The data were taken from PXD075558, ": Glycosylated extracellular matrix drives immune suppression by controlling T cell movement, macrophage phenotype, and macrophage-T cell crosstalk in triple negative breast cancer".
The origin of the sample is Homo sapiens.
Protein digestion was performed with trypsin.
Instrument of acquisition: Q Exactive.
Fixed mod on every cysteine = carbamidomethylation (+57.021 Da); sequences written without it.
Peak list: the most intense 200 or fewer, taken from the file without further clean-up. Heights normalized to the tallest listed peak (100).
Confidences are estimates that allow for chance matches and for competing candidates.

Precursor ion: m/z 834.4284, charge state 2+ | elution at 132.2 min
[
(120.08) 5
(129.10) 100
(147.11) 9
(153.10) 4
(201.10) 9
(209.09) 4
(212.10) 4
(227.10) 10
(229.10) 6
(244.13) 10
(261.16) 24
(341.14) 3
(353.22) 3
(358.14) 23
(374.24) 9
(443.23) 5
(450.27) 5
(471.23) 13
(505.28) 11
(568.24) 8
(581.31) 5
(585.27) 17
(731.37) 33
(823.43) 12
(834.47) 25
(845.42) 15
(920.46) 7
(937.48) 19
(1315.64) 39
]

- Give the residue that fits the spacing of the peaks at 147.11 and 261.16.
  A residue mass of 114.04, that of asparagine (N), matches the observed gap of 114.05.

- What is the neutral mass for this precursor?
  1666.842 Da, where the mass equals 2 times (m/z − 1.00728).

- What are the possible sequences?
  [Gln->pyro-Glu]-QLKPMEINPEMLNK (0.99)

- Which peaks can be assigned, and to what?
  129.10 [y1-H2O], 1315.64 [y11], 731.37 [y6], 261.16 [y2], 358.14 [PME internal], 937.48 [b8], 585.27 [PMEIN internal], 845.42 [y7], 471.23 [PMEI internal], 823.43 [b7], 505.28 [y4], 244.13 [y2-NH3], 227.10 [PE internal], 374.24 [y3], 201.10 [PM-CO internal], 147.11 [y1], 229.10 [PM internal], 581.31 [b5], 450.27 [b4], 212.10 [NP internal], 209.09 [PE-H2O internal], 341.14 [NPE internal], 353.22 [b3]

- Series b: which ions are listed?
  b3, b4, b5, b7 and b8.